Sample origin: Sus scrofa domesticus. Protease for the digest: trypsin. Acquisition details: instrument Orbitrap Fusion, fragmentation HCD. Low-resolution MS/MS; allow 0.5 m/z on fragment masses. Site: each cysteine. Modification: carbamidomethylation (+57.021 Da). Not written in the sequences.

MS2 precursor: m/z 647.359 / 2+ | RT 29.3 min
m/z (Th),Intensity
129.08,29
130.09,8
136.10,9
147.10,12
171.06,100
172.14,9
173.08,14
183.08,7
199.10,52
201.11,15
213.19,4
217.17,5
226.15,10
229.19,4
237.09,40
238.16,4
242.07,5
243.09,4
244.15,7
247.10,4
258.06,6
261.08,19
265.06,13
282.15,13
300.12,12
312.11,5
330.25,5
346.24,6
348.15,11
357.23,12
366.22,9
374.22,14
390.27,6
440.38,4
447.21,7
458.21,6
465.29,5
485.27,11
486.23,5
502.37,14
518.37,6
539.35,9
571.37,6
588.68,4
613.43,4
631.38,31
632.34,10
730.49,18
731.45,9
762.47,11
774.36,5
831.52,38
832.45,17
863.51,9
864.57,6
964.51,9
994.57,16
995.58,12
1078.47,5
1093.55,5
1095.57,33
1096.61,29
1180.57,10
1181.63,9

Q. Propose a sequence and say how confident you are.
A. VVTYTVEQLNK
Posterior probability: 99%

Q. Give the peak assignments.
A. 129.08: y1-H2O+, 136.10: imm Y, 147.10: y1+, 171.06: a2+, 199.10: b2+, 244.15: y2-NH3+, 261.08: y2+, 282.15: b3-H2O+, 300.12: b3+, 357.23: y3-NH3+, 374.22: y3+, 485.27: y4-NH3+, 502.37: y4+, 539.35: y9-H2O++, 613.43: y5-H2O+, 631.38: y5+, 632.34: y5+ isotope, 730.49: y6+, 731.45: y6+ isotope, 774.36: b7-H2O+, 831.52: y7+, 832.45: y7+ isotope, 994.57: y8+, 995.58: y8+ isotope, 1078.47: y9-NH3+, 1095.57: y9+, 1096.61: y9+ isotope

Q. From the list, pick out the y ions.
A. y1, y2, y3, y4, y5, y6, y7, y8 and y9.

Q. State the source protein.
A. Endothelial protein C receptor (A0A481AA16), residues 224 to 234; it is shared, with other genes numbering 9.